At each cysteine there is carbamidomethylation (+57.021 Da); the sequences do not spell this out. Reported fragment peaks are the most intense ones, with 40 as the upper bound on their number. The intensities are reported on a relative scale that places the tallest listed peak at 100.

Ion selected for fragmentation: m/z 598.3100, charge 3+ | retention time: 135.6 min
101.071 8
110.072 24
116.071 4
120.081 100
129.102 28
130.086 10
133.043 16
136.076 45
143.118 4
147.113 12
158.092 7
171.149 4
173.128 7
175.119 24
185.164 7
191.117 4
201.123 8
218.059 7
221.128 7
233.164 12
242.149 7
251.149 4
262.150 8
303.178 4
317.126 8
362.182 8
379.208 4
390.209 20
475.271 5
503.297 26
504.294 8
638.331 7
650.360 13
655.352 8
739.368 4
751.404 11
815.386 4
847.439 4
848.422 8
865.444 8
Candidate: QLHLYCLNTFIQSR [confident, 99%]
Mods: only the fixed ones | Formula: C80H125N23O22S | Calculated monoisotopic mass: 1791.9090 Da | Mass error: -0.5 ppm | Explained intensity: 73% | Bonds covered: 11 of 13
Assignments:
m/z 101.071: a1
m/z 110.072: Imm-H
m/z 120.081: Imm-F
m/z 133.043: Imm-C(cam)
m/z 136.076: Imm-Y
m/z 158.092: y1-NH3
m/z 175.119: y1
m/z 242.149: b2
m/z 251.149: int. LH
m/z 262.150: y2
m/z 362.182: b3-NH3
m/z 379.208: b3
m/z 390.209: y3
m/z 475.271: b4-NH3
m/z 503.297: y4
m/z 638.331: b5-NH3
m/z 650.360: y5
m/z 655.352: b5
m/z 751.404: y6
m/z 815.386: b6
m/z 847.439: y7-H2O
m/z 848.422: y7-NH3
m/z 865.444: y7

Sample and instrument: Sample origin: Homo sapiens. Recorded for this sample: strain: ZR-75-1; material: cultured breast cancer cells; health: breast carcinoma cell line; method: label-free LC-MS/MS, Q Exactive. The peptides come from proteins digested with trypsin. Fragmentation mode: HCD.